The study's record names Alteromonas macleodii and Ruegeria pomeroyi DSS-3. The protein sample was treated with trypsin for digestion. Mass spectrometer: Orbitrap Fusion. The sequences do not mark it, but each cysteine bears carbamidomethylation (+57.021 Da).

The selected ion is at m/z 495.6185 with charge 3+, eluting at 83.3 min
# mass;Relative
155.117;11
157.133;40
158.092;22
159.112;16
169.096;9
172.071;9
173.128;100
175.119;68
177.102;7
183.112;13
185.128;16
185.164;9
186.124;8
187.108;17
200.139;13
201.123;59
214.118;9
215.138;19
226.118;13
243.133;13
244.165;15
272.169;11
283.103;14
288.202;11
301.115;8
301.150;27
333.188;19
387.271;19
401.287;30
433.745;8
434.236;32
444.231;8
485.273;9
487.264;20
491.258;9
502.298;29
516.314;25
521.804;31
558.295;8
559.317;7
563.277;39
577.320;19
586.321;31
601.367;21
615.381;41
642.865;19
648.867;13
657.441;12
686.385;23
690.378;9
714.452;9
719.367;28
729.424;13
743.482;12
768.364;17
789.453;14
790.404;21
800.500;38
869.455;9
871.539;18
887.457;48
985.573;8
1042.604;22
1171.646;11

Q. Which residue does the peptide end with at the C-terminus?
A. Arginine, symbol R.

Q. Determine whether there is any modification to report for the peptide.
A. No modifications to list.

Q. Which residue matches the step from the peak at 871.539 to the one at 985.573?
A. A residue mass of 114.043, that of asparagine (N), matches the observed gap of 114.034.

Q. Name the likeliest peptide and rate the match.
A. LSLEGNAGKVDILR, 0.99

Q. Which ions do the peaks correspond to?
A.
y1	175.119
y2	288.202
y3	401.287
y4	516.314
y5	615.381
y6	743.482
y7	800.500
y8	871.539
y9	985.573
y10	1042.604
y10^2+	521.804
y11	1171.646
y11^2+	586.321
y12^2+	642.865
y13^2+	686.385
b2	201.123
b10^2+	485.273
y1-NH3	158.092
y11-H2O^2+	577.320
b2-H2O	183.112
a2	173.128
internal-GN	172.071
internal-GK	186.124
internal-LE-CO	215.138
internal-LE	243.133
internal-EGN-H2O	283.103
internal-EGN	301.115
Probably mixed in: NAAREPEIVDLVR [z=3] - y3 387.271, y4 502.298, y5 601.367, y6 714.452, b7 768.364